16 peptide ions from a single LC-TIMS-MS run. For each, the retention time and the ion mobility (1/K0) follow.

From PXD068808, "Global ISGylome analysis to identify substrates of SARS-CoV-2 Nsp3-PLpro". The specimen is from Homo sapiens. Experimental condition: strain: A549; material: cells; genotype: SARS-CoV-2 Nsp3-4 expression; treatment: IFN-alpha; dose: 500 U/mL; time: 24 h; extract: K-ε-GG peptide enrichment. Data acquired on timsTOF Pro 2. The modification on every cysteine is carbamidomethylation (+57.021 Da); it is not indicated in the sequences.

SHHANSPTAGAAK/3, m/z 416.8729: 11.2 min, 1/K0 0.744
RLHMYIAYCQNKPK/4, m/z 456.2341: 24.5 min, 1/K0 0.761
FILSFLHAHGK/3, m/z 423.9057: 36.8 min, 1/K0 0.718
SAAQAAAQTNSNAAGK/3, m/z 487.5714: 14.8 min, 1/K0 0.738
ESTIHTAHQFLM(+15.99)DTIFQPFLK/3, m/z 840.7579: 46.0 min, 1/K0 0.924
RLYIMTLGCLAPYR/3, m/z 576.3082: 43.1 min, 1/K0 0.823
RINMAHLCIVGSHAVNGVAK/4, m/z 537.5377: 29.9 min, 1/K0 0.839
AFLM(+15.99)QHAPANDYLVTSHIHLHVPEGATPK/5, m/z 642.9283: 35.4 min, 1/K0 0.901
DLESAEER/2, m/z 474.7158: 18.7 min, 1/K0 0.756
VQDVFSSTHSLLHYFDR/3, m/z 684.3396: 42.7 min, 1/K0 0.886
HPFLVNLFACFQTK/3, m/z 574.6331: 48.7 min, 1/K0 0.814
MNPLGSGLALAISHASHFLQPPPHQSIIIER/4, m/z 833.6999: 50.0 min, 1/K0 0.980
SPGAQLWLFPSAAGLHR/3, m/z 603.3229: 43.9 min, 1/K0 0.859
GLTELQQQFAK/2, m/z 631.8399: 33.6 min, 1/K0 0.885
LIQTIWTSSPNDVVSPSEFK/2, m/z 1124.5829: 43.9 min, 1/K0 1.150
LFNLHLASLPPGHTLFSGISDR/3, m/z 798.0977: 44.9 min, 1/K0 0.903